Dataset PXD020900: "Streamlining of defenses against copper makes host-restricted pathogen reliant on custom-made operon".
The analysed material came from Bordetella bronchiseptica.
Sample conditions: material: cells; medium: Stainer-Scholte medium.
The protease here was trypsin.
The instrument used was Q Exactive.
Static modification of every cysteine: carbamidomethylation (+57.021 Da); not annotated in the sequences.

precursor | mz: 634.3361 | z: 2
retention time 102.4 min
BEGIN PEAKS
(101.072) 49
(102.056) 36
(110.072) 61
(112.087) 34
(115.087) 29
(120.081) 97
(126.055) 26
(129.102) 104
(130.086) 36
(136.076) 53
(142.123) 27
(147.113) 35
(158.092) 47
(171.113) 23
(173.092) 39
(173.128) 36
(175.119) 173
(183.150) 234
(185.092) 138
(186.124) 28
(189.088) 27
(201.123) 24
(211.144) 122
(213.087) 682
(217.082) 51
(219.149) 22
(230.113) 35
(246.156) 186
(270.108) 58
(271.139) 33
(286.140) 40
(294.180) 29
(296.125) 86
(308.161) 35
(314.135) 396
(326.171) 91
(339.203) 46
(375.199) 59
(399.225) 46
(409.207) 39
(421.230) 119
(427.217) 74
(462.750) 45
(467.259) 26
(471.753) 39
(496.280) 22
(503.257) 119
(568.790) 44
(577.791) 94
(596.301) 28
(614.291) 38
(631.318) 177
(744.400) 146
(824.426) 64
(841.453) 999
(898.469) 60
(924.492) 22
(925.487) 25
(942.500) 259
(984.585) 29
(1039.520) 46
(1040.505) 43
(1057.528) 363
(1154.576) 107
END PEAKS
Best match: LPDTPLQQEAR
Certainty: firm, 99%
Chemical formula: C54H90N16O19; Theoretical neutral mass: 1266.6568 Da; Mass error: +0.7 ppm; Backbone bonds with an ion: 10 of 10; From protein: 2-oxoacid:ferredoxin/flavodoxin oxidoreductase, gamma subunit (L490_4275, A0ABR4RJK6); Observed mass: 1266.658 Da; Stretches of unproven order: none
Fragment annotation: [(101.072, "Imm-Q"), (102.056, "Imm-E"), (112.087, "Imm-R-NH3"), (158.092, "y1-NH3"), (175.119, "y1"), (183.150, "a2"), (185.092, "internal-PD-CO"), (189.088, "internal-DT-CO"), (211.144, "b2"), (213.087, "internal-PD"), (217.082, "internal-DT"), (246.156, "y2"), (296.125, "internal-PDT-H2O"), (308.161, "b3-H2O"), (314.135, "internal-PDT"), (326.171, "b3"), (339.203, "internal-PLQ"), (375.199, "y3"), (399.225, "a4"), (409.207, "b4-H2O"), (421.230, "y7^2+"), (427.217, "b4"), (462.750, "y8-H2O^2+"), (467.259, "internal-PLQQ"), (471.753, "y8^2+"), (503.257, "y4"), (568.790, "y10-H2O^2+"), (577.791, "y10^2+"), (596.301, "internal-PLQQE"), (614.291, "y5-NH3"), (631.318, "y5"), (744.400, "y6"), (824.426, "y7-NH3"), (841.453, "y7"), (924.492, "y8-H2O"), (942.500, "y8"), (1039.520, "y9-H2O"), (1040.505, "y9-NH3"), (1057.528, "y9"), (1154.576, "y10")]